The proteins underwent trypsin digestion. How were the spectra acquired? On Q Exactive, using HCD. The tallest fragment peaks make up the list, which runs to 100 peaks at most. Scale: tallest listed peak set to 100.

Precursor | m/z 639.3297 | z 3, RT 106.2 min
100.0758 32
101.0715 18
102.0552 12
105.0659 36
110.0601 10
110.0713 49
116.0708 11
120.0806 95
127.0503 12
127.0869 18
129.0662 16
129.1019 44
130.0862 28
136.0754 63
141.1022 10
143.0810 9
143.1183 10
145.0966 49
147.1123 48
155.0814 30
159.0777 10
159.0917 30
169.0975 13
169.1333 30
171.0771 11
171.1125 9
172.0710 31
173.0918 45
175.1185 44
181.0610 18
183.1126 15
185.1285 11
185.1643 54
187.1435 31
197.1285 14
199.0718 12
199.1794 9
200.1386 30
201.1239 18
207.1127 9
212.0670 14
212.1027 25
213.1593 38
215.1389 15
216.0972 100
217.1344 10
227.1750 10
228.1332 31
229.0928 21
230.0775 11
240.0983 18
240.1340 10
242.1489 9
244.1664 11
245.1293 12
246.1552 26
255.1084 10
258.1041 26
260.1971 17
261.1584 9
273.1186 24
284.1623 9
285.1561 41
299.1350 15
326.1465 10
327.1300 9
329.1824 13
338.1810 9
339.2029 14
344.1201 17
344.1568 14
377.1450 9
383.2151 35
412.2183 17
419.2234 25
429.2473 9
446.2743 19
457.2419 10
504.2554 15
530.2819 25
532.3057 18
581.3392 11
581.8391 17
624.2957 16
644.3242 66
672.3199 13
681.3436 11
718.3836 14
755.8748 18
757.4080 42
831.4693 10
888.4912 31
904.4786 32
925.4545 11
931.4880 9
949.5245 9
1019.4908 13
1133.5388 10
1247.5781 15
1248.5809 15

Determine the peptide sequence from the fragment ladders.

The neutral mass is 1914.967 Da for the 3+ precursor at m/z 639.3297.

y fragments, read from the C-terminus, starting with one water and one proton (19.018):
y1 175.1185: +156.1007 = R
y2 246.1552: +71.0367 = A
y3 383.2151: +137.0599 = H
y4 530.2819: +147.0668 = F
y5 644.3242: +114.0423 = N
y6 757.4080: +113.0838 = L/I
y7 904.4786: +147.0706 = F
y8 1019.4908: +115.0122 = D
y9 1133.5388: +114.0480 = N
y10 1247.5781: +114.0393 = N
MH+ exceeds the last y ion by 668.40, corresponding to an open gap

From a start of one proton (1.007), the b ions read from the N-terminal end:
b2 173.0918: +172.0845 = possibly A + T (order not shown)
b4 344.1568: +171.0650 = possibly G + N (order not shown)
b5 457.2419: +113.0851 = L/I

The complement of y 1247.5781 lies 212.16 from b 457.2419: possibly L/I + V (order not shown)

Result: {172.0845}{171.0650}L{212.16}NNDFLNFHAR, incomplete where a mass is shown. L is written for L/I.

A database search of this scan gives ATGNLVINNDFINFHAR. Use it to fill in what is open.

AT weighs 172.085, for the gap of 172.0845.
GN weighs 171.064, for the gap of 171.0650.
VI weighs 212.152, for the gap of 212.16.
Peptide mass: 1914.970 Da (calculated).

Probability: 99%
Matched peaks: immonium H = 110.0713, immonium F = 120.0806, a2 = 145.0966, b2-18 = 155.0814, b2 = 173.0918, y1 = 175.1185, b3-18 = 212.1027, y2 = 246.1552, internal TGN-18 = 255.1084, internal TGN = 273.1186, internal GNL = 285.1561, b4-18 = 326.1465, b4-17 = 327.1300, internal NND = 344.1201, b4 = 344.1568, internal NDF = 377.1450, y3 = 383.2151, a5 = 429.2473, b5 = 457.2419, y4 = 530.2819, y10^2+ = 624.2957, y5 = 644.3242, y11-17^2+ = 672.3199, y6 = 757.4080, y7 = 904.4786, y8 = 1019.4908, y9 = 1133.5388, y10 = 1247.5781, y10 iso1 = 1248.5809